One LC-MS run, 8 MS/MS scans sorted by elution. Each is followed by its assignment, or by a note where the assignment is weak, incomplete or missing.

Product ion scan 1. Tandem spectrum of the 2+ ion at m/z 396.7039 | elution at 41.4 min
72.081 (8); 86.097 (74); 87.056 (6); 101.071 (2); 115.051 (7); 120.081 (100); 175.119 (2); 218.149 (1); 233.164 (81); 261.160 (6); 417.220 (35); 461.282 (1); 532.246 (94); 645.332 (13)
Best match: FIDGQGR (prob. 0.85)
Elemental formula: C34H53N11O11 | Source protein: O-succinylhomoserine sulfhydrylase (metZ, Q88LD4) | Protein positions: 220-226 | Residues the ladder does not order: G4-G6
Explained peaks: {"y1+": 175.119, "y4+": 417.220, "y5+": 532.246, "y6+": 645.332, "b2+": 261.160, "a2+": 233.164, "imm(L/I)": 86.097, "imm(Q)": 101.071, "imm(F)": 120.081}

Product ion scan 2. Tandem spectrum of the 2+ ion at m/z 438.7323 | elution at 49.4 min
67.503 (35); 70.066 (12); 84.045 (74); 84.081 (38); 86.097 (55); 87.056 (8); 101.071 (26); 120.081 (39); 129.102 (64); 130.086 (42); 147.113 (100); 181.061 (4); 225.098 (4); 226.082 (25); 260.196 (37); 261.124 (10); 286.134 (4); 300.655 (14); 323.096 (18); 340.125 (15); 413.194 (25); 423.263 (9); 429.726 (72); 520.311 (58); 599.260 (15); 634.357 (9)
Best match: QNNPYIK (prob. 0.45); else QNNPYLK (prob. 0.45)
Explained peaks for the first candidate: {"y1+": 147.113, "y2+": 260.196, "y3+": 423.263, "y4+": 520.311, "y5+": 634.357, "y1-H2O+": 129.102, "y1-NH3+": 130.086, "b2-H2O+": 225.098, "b2-NH3+": 226.082, "b3-NH3+": 340.125, "b5-H2O+": 599.260, "a1+": 101.071, "parent-H2O++": 429.726, "int PY": 261.124, "imm(P)": 70.066, "imm(Q-NH3)": 84.045, "imm(K-NH3)": 84.081, "imm(L/I)": 86.097, "imm(N)": 87.056}

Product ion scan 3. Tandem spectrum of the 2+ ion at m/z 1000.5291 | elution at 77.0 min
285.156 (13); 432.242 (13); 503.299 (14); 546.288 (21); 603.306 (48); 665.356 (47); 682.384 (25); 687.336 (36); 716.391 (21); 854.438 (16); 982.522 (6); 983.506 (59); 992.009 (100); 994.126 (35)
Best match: not identified

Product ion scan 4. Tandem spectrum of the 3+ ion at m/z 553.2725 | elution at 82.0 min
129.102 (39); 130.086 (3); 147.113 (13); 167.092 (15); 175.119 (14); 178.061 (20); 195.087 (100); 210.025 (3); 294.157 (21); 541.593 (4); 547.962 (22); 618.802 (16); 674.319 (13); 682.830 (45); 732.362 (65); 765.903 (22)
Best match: GHVQSFAAGIEDRDR (prob. 0.90)
Elemental formula: C69H108N24O24 | Source protein: Efflux pump (PP_0178, Q88RF2) | Protein positions: 223-237 | Residues the ladder does not order: G1-H2, S5-D14
Explained peaks: {"y1+": 175.119, "y11++": 618.802, "y12++": 682.830, "y13++": 732.362, "b2+": 195.087, "b3+": 294.157, "y12-NH3++": 674.319, "a2+": 167.092}

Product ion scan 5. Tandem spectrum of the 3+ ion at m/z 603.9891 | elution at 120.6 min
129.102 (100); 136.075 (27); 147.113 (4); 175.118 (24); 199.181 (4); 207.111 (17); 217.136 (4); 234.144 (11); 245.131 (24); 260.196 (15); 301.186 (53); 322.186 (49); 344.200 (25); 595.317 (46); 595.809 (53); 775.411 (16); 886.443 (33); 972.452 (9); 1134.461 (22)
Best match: not identified

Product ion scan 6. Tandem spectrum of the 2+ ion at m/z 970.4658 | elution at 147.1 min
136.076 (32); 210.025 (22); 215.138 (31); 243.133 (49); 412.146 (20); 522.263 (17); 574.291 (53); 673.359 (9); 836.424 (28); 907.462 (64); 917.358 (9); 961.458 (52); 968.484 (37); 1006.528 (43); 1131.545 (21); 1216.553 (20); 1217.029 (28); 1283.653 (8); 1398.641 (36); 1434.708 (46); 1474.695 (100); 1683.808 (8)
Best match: QQDGIDNYVAYVGTGSPR (prob. 0.90)
Elemental formula: C83H126N24O30 | Source protein: RND efflux transporter (PP_1517, Q88MQ3) | Protein positions: 593-610 | Residues the ladder does not order: D3-I5, N7-Y8, G13-R18
Explained peaks: {"y6+": 574.291, "y7+": 673.359, "y8+": 836.424, "y9+": 907.462, "y10+": 1006.528, "y12+": 1283.653, "y13+": 1398.641, "y16+": 1683.808, "b4-NH3+": 412.146, "b8-NH3+": 917.358, "parent-H2O++": 961.458, "imm(Y)": 136.076}

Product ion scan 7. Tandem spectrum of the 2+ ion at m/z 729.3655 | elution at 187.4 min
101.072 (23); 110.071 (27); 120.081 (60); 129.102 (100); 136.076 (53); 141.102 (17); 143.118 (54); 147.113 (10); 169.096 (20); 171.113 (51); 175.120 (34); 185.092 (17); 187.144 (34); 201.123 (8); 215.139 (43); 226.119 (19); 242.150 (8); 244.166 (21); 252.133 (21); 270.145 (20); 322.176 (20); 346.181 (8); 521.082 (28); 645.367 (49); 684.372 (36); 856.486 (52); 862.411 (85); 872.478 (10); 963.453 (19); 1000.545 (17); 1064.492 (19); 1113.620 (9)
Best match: no confident match

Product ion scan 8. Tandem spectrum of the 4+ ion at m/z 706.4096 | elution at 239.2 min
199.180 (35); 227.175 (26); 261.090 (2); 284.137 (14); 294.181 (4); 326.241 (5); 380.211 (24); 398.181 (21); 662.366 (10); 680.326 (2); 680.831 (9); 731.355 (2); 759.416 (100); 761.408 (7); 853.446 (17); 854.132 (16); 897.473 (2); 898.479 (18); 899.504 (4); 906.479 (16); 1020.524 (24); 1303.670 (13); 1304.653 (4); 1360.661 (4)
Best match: not identified

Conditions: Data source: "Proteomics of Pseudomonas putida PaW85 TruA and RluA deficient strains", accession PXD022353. Sample species: Pseudomonas putida KT2440. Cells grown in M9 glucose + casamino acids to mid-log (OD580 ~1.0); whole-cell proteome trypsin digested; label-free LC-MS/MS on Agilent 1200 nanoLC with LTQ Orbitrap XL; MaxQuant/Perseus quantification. Sample conditions: strain: PaW85 (KT2440 isogenic); material: whole cells; genotype: truA deletion; medium: M9 glucose + casamino acids; time: mid-log phase. Digested with trypsin. Instrument = LTQ Orbitrap XL.